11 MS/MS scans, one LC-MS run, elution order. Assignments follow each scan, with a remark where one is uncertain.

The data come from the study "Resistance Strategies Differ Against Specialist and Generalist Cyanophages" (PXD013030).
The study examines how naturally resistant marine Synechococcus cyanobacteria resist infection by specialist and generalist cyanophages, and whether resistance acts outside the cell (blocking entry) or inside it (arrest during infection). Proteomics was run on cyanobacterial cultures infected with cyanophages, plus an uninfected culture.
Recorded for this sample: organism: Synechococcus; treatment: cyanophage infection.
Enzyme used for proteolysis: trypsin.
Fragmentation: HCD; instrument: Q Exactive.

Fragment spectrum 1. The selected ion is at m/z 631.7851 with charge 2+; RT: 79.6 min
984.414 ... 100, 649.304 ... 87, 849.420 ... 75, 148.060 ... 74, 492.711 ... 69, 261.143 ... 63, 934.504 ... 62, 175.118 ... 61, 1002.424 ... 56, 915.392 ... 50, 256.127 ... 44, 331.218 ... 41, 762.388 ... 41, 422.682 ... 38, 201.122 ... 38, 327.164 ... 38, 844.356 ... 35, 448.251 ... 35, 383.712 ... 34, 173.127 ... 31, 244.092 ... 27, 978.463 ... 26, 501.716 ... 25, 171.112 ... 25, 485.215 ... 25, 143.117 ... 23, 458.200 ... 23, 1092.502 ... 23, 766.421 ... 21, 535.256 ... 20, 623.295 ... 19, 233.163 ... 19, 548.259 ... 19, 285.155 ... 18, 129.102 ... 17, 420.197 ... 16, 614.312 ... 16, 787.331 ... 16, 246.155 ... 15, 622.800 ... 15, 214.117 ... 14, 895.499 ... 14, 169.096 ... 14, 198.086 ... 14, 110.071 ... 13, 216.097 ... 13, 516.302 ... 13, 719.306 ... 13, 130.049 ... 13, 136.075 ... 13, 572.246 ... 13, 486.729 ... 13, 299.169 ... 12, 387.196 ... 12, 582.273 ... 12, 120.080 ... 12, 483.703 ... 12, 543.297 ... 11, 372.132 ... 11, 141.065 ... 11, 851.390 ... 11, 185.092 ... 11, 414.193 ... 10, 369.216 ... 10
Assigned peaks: b11-H2O = 984.414 | y1 = 148.060 | b11-H2O(2+) = 492.711 | y2 = 261.143 | b11 = 1002.424 | b10 = 915.392 | b9(2+) = 422.682 | b9 = 844.356 | b11(2+) = 501.716 | b4 = 485.215 | b10(2+) = 458.200 | b8 = 787.331 | internal TGG-H2O = 198.086 | immonium H = 110.071 | internal TGG = 216.097 | y1-H2O = 130.049 | b5 = 572.246 | b3 = 372.132 | b10-CH4SO = 851.390
Best candidate: M[Oxidation]SHISTGGGASLE (0.95)
Intensity explained: 37%
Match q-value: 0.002
Termini: one end was not made by the enzyme

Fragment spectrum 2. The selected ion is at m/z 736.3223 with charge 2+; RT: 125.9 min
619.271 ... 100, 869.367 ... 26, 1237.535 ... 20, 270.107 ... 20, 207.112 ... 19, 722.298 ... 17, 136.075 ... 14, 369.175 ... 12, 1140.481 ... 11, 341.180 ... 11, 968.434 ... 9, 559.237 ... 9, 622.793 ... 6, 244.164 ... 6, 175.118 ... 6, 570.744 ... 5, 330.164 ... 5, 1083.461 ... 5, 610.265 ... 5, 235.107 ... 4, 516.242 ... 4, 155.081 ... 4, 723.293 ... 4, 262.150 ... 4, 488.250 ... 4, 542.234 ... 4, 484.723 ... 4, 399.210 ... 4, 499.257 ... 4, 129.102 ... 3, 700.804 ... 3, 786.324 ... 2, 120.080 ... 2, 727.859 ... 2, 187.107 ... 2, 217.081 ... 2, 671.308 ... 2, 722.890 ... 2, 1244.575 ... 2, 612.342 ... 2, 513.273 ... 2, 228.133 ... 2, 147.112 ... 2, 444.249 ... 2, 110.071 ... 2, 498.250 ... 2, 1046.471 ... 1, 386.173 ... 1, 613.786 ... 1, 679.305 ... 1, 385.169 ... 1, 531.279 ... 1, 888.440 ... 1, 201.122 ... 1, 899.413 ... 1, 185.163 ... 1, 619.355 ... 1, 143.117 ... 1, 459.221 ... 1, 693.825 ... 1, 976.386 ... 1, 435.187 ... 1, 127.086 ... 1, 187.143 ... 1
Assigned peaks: y10(2+) = 619.271 | y6 = 869.367 | y10 = 1237.535 | internal PGD = 270.107 | a2 = 207.112 | y5 = 722.298 | immonium Y = 136.075 | internal PGDV = 369.175 | y9 = 1140.481 | y7 = 968.434 | y4 = 559.237 | y1 = 175.118 | y9(2+) = 570.744 | y8 = 1083.461 | y10-H2O(2+) = 610.265 | b2 = 235.107 | internal PGDVF = 516.242 | internal PG = 155.081 | y2 = 262.150 | y8(2+) = 542.234 | y7(2+) = 484.723 | y3 = 399.210 | y11(2+) = 700.804 | immonium F = 120.080 | immonium H = 110.071 | internal PGDVFY = 679.305 | y6(2+) = 435.187 | internal PG-CO = 127.086
Best candidate: AYPGDVFYC[Carbamidomethyl]HSR (0.99)
Intensity explained: 79%
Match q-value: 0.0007
Termini: one end was not made by the enzyme

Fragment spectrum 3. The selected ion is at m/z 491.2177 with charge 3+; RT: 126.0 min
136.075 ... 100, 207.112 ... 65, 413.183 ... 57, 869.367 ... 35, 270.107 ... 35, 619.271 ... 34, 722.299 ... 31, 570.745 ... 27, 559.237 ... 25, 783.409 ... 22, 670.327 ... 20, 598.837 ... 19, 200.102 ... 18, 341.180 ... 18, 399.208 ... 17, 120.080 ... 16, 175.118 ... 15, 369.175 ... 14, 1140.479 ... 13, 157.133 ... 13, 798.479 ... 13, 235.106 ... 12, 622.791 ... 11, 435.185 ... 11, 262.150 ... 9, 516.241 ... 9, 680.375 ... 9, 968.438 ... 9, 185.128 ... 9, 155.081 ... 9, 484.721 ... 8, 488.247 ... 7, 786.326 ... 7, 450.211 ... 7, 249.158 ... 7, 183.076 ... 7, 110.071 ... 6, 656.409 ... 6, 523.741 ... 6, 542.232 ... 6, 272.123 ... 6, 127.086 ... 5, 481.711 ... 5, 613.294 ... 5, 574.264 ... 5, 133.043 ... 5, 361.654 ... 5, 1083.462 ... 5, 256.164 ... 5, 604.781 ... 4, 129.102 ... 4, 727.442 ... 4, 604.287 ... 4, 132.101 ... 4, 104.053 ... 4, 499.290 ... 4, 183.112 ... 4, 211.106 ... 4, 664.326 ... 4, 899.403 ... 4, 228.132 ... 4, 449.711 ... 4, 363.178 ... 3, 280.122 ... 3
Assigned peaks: immonium Y = 136.075 | a2 = 207.112 | y10(3+) = 413.183 | y6 = 869.367 | internal PGD = 270.107 | y10(2+) = 619.271 | y5 = 722.299 | y9(2+) = 570.745 | y4 = 559.237 | y3 = 399.208 | immonium F = 120.080 | y1 = 175.118 | internal PGDV = 369.175 | y9 = 1140.479 | b2 = 235.106 | y6(2+) = 435.185 | y2 = 262.150 | internal PGDVF = 516.241 | y7 = 968.438 | internal PG = 155.081 | y7(2+) = 484.721 | immonium H = 110.071 | y8(2+) = 542.232 | internal GDV = 272.123 | internal PG-CO = 127.086 | immonium C(cam) = 133.043 | y5(2+) = 361.654 | y8 = 1083.462 | y4(2+) = 280.122
Best candidate: AYPGDVFYC[Carbamidomethyl]HSR (0.99)
Intensity explained: 68%
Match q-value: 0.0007
Termini: one end was not made by the enzyme

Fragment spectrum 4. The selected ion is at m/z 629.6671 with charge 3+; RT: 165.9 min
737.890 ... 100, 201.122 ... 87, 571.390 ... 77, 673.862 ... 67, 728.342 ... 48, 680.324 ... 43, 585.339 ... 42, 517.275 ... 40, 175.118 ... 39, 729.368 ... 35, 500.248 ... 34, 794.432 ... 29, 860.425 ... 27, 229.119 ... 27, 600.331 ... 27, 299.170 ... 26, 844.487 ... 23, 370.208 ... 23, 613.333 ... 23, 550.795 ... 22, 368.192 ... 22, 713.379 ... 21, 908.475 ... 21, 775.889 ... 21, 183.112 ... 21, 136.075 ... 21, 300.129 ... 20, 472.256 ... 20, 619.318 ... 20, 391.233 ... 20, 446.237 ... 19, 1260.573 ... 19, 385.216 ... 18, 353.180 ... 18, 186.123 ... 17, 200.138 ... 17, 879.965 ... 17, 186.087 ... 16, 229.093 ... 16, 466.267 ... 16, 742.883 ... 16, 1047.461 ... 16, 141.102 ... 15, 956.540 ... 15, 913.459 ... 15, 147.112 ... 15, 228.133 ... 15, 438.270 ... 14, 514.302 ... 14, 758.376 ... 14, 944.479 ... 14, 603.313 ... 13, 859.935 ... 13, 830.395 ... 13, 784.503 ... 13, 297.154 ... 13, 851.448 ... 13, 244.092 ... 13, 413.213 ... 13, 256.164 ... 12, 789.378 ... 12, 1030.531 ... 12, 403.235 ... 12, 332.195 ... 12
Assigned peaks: y5 = 571.390 | y1 = 175.118 | y14-H2O(2+) = 729.368 | b7 = 860.425 | b6 = 713.379 | b2-H2O(2+) = 141.102 | y9 = 956.540 | b8-H2O = 913.459 | y10(2+) = 514.302 | y7 = 784.503 | y16(2+) = 851.448
Best candidate: K[Carbamidomethyl]LLDEGM[Oxidation]AGDNVGLLLR (0.35); alternatively none of these (0.65)

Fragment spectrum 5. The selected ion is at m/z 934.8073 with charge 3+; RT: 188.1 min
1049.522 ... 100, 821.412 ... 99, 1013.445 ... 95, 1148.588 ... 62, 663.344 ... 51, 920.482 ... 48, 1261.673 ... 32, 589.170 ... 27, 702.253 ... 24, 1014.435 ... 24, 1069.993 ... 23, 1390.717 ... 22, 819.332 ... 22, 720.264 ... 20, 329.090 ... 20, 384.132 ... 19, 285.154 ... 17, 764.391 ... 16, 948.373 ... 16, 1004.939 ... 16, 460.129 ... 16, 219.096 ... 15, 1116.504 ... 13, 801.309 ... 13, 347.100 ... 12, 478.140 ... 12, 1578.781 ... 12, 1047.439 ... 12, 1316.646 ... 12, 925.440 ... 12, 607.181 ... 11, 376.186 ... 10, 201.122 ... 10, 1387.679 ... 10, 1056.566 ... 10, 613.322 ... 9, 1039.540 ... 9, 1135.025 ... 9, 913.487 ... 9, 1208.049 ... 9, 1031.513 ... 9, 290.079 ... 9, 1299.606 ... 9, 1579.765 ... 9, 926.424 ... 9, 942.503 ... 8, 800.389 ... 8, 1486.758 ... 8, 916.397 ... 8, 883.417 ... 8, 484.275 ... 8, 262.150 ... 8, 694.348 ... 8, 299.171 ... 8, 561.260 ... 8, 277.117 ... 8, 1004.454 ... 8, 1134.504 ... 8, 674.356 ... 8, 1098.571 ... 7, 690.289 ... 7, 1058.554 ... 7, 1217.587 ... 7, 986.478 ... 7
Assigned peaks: y2 = 219.096 | b13 = 1316.646 | b14 = 1387.679 | y11 = 1056.566 | b11-H2O = 1039.540 | b13-NH3 = 1299.606 | b15 = 1486.758 | b5 = 484.275 | b12 = 1217.587 | b20-NH3(2+) = 986.478
Best candidate: VVGIDLGTTNSC[Carbamidomethyl]VAVMEGGKPTVIANAE (0.90)
Intensity explained: 8%
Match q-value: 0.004
Termini: one end was not made by the enzyme

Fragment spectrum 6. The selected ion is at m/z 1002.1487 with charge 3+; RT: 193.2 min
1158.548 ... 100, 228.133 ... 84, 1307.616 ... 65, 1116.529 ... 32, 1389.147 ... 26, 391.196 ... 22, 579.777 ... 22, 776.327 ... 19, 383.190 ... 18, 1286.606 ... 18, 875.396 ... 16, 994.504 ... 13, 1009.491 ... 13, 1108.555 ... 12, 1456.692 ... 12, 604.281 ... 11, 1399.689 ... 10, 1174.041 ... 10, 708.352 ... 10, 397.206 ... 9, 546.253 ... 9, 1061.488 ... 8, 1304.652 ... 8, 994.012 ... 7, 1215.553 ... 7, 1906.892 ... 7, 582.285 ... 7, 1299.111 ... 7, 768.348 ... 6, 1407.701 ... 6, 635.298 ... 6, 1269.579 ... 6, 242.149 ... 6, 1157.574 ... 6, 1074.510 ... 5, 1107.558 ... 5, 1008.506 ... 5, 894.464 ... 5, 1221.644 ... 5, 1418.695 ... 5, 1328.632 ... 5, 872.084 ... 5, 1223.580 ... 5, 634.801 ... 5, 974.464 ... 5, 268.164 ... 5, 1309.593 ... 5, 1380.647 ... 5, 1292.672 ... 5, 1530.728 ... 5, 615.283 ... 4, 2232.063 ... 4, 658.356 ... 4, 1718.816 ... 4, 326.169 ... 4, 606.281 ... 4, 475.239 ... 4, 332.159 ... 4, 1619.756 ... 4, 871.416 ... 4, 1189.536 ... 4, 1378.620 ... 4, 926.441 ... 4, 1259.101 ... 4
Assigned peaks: y10 = 1158.548 | b2 = 228.133 | y24(2+) = 1307.616 | y20(2+) = 1116.529 | y25(2+) = 1389.147 | b3 = 391.196 | y10(2+) = 579.777 | y6 = 776.327 | internal PAVD = 383.190 | y7 = 875.396 | b14-H2O = 1456.692 | y4 = 604.281 | y12 = 1399.689 | y21(2+) = 1174.041 | y9 = 1061.488 | y17 = 1906.892 | y24-NH3(2+) = 1299.111 | y11-NH3(2+) = 635.298 | y11-NH3 = 1269.579 | internal LQ = 242.149 | y24(3+) = 872.084 | y22(2+) = 1223.580 | y11-H2O(2+) = 634.801 | y8 = 974.464 | internal PAV = 268.164 | y25-NH3(2+) = 1380.647 | y13 = 1530.728 | y20 = 2232.063 | b6 = 658.356 | b16 = 1718.816 | internal DPL = 326.169 | y3 = 475.239 | internal YPA = 332.159 | y25(3+) = 926.441 | y23(2+) = 1259.101
Best candidate: [Carbamidomethyl]-GIYPAVDPLDSTSTMLQPSVVGDEHYR (0.70); alternatively none of these (0.30)

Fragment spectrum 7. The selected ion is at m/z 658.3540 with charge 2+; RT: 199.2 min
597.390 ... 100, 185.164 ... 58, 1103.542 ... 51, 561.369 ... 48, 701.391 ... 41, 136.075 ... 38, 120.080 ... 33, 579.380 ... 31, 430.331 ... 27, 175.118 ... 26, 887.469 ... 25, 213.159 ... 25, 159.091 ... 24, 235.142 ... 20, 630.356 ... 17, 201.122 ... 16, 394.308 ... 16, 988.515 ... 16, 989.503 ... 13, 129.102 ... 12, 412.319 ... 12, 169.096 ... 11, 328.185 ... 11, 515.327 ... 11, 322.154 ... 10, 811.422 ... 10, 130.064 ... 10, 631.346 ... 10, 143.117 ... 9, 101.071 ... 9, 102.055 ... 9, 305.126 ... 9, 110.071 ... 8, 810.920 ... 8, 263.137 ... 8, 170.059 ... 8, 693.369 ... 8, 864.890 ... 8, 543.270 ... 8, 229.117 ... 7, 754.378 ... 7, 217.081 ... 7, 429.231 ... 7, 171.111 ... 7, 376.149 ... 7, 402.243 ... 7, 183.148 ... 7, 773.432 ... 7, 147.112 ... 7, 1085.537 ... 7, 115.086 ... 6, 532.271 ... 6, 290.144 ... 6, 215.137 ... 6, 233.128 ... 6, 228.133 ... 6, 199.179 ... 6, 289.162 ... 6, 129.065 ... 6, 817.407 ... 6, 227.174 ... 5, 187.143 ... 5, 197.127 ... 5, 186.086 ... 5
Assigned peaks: a2 = 185.164 | y9 = 1103.542 | y6 = 701.391 | y1 = 175.118 | y7 = 887.469 | b2 = 213.159 | immonium W = 159.091 | y5 = 630.356 | y8 = 988.515 | b3 = 328.185 | y4 = 515.327 | y9-H2O(2+) = 543.270 | b4 = 429.231 | y3 = 402.243 | y9-H2O = 1085.537 | y2 = 289.162
Best candidate: VLN[Deamidated]TWADILNR (0.50); alternatively VIN[Deamidated]TWADIINR (0.50)

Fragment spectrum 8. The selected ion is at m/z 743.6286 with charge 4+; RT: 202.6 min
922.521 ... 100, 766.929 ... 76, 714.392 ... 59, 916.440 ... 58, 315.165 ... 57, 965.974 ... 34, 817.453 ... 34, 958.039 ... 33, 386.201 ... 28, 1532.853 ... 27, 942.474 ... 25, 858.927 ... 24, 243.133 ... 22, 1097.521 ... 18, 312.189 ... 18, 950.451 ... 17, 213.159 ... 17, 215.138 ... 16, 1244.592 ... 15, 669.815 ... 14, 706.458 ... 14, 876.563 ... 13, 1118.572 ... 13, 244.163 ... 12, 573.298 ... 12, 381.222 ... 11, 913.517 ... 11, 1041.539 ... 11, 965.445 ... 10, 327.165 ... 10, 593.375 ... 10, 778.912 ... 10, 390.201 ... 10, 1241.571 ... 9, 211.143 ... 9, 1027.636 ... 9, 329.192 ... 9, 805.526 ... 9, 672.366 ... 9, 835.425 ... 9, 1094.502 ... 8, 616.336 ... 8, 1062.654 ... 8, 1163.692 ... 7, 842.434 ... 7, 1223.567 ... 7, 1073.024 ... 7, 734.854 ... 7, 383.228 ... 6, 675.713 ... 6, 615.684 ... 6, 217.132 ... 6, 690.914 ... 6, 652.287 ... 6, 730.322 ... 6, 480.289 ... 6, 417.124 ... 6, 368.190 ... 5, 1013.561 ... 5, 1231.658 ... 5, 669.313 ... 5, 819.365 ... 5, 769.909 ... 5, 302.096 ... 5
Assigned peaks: y12(2+) = 714.392 | y15(2+) = 916.440 | y16(2+) = 965.974 | b9 = 942.474 | y14(2+) = 858.927 | b2 = 213.159 | y9 = 1118.572 | b10 = 1041.539 | y13(2+) = 778.912 | y10(2+) = 616.336 | y21(2+) = 1223.567 | y18(2+) = 1073.024 | internal DGED = 417.124 | y10 = 1231.658 | y13-H2O(2+) = 769.909 | internal DGE = 302.096
Best candidate: LVVTLDGEDVVDC[Carbamidomethyl]EPVIGYLHR[Methyl]GME[Methyl]K (0.25); alternatively none of these (0.75)

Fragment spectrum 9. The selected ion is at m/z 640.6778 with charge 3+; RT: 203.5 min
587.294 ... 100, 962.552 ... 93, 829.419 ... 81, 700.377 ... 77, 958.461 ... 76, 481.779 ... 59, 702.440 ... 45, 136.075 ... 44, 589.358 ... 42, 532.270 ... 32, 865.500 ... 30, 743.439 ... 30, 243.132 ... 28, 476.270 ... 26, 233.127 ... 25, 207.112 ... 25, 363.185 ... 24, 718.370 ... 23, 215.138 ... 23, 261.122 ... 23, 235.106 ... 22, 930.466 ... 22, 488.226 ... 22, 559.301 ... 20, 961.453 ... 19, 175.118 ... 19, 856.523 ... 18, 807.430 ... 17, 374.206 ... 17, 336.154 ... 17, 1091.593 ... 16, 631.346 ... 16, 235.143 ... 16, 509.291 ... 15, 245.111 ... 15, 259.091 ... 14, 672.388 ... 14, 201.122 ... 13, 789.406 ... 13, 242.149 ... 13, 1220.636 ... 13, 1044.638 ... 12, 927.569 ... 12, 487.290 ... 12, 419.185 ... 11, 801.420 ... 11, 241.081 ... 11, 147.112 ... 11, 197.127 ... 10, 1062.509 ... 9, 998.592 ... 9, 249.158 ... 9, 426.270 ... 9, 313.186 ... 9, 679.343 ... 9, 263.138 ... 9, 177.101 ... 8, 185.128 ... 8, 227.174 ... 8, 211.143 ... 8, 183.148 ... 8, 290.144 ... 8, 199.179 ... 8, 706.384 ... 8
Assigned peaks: b5 = 587.294 | y8 = 962.552 | b7 = 829.419 | b6 = 700.377 | b8 = 958.461 | y8(2+) = 481.779 | y6 = 702.440 | immonium Y = 136.075 | y5 = 589.358 | y7 = 865.500 | internal LE = 243.132 | y4 = 476.270 | internal PY-CO = 233.127 | y3 = 363.185 | internal LT = 215.138 | internal PY = 261.122 | a8 = 930.466 | b4 = 488.226 | a5 = 559.301 | internal PYI = 374.206 | y9 = 1091.593 | y2-NH3 = 245.111 | internal EE = 259.091 | y10 = 1220.636 | internal PYIL = 487.290 | a7 = 801.420 | internal EE-H2O = 241.081 | y1 = 147.112 | internal LT-H2O = 197.127 | internal IL = 227.174 | internal IL-CO = 199.179
Best candidate: RMEAVLEEPYILLTDK (0.99)
Intensity explained: 68%
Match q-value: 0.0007
Termini: one end was not made by the enzyme

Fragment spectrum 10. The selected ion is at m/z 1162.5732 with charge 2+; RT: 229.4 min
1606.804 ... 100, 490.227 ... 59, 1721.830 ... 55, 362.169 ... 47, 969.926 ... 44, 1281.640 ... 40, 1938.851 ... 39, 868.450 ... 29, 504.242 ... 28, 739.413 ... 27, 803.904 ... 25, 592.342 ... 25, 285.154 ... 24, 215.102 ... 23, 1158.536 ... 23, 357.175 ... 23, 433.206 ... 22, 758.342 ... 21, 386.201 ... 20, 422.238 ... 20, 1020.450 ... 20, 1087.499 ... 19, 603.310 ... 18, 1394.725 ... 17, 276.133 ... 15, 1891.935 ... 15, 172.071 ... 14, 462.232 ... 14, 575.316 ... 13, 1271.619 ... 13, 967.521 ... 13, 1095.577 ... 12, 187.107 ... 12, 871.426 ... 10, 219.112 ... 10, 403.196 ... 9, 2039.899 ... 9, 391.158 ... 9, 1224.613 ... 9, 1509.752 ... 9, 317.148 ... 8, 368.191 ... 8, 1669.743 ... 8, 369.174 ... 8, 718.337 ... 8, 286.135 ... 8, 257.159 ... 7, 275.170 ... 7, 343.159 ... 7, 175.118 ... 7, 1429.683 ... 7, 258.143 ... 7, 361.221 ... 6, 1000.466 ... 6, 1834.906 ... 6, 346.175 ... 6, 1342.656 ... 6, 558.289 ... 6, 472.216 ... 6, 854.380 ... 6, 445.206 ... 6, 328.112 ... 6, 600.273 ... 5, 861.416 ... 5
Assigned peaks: no ion series assigned
Best candidate: no reliable match

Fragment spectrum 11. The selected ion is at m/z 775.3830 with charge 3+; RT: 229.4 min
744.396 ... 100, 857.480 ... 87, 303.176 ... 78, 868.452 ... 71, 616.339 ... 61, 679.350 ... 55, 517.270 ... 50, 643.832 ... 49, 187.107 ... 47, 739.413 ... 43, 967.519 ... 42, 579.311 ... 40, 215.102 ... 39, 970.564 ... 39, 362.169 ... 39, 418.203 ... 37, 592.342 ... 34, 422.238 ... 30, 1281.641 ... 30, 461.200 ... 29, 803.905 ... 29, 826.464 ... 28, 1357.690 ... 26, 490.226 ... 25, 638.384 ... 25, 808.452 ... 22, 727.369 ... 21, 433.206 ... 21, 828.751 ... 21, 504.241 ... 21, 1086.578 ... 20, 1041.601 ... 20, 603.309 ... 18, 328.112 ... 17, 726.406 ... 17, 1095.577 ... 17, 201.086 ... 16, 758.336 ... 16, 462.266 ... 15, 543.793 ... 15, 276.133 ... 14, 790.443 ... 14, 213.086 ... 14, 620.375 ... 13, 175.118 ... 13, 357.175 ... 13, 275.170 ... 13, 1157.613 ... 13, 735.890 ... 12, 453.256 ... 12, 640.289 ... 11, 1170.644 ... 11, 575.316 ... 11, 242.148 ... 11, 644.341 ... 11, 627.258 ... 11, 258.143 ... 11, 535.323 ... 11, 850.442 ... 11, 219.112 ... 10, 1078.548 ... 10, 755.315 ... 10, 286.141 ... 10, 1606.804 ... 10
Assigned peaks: no ion series assigned
Best candidate: no confident match